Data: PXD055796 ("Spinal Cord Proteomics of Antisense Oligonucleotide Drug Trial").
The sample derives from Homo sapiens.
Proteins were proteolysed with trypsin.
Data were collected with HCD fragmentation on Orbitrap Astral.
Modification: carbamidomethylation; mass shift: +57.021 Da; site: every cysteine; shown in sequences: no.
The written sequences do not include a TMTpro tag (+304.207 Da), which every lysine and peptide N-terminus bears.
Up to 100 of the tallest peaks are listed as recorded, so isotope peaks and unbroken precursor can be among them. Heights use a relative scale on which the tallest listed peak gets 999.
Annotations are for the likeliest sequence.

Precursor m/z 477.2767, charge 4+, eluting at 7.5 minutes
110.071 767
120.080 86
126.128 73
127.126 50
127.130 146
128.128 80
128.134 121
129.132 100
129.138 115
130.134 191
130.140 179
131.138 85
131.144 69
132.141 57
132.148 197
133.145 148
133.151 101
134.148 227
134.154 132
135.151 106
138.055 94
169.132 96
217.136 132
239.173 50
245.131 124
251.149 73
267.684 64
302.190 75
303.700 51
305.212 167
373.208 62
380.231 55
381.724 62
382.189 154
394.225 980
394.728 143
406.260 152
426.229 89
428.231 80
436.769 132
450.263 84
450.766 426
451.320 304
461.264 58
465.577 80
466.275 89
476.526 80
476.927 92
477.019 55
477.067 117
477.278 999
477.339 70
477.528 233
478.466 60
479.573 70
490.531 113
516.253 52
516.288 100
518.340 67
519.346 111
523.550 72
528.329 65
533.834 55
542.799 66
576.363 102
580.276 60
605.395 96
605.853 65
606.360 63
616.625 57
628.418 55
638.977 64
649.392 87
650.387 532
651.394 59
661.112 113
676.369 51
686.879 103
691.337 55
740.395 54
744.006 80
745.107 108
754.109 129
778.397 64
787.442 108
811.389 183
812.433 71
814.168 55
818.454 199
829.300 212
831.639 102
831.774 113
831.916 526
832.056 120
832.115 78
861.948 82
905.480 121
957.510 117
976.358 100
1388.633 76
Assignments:
  110.071 imm H
  126.128 reporter ion
  127.126 reporter ion
  127.130 reporter ion
  128.128 reporter ion
  128.134 reporter ion
  129.132 reporter ion
  129.138 reporter ion
  130.134 reporter ion
  130.140 reporter ion
  131.138 reporter ion
  131.144 reporter ion
  132.141 reporter ion
  132.148 reporter ion
  133.145 reporter ion
  133.151 reporter ion
  134.148 reporter ion
  134.154 reporter ion
  135.151 reporter ion
  267.684 y2²⁺
  305.212 tag ion
  373.208 y4-NH3²⁺
  381.724 y4²⁺
  382.189 int IMH
  394.225 b4²⁺
  394.728 b4²⁺ M+1
  406.260 b1
  450.766 b5²⁺
  451.320 y1
  477.278 parent⁴⁺
  477.528 parent⁴⁺ M+1
  516.288 b6²⁺
  519.346 b2
  650.387 b3
  651.394 b3 M+1
  686.879 b9²⁺
  787.442 b4
Best candidate: TIMHLMINNT[-18.0106]K
Reliability: 0.90
Mods: dehydration on T10 | Formula: C72[13C]14H146N18[15N]4O21S2 | Monoisotopic mass: 1905.0825 Da | Share of listed intensity explained: 56% | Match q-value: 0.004 | Neutral mass: 1905.078 Da | Order taken from the database: none